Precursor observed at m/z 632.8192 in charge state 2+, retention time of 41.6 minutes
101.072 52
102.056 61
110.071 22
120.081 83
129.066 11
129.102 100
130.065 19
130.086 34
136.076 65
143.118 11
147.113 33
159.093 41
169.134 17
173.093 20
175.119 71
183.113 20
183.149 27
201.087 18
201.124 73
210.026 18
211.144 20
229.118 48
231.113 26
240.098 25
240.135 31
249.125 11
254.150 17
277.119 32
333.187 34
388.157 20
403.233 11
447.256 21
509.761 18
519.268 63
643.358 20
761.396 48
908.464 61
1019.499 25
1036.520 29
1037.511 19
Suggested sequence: VEQFELWASR [99%]
Share of listed intensity explained: 54% | Backbone bonds with an ion: 6 of 9 | From protein: Dynein axonemal heavy chain 2 (DNAH2, Q9P225) | Location: 4261-4270 | Precursor neutral mass: 1263.624 Da
Peak labels:
175.119 → y1
333.187 → y3
519.268 → y4
761.396 → y6
908.464 → y7
1036.520 → y8
229.118 → b2
1019.499 → y8-NH3
509.761 → y8-H2O 2+
201.124 → a2
249.125 → int FE-CO
277.119 → int FE
101.072 → imm(Q)
102.056 → imm(E)
120.081 → imm(F)
159.093 → imm(W)

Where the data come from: Biological source: Homo sapiens. Sample conditions: material: ejaculated spermatozoa. Digestion was done with trypsin. Fragmentation technique: HCD.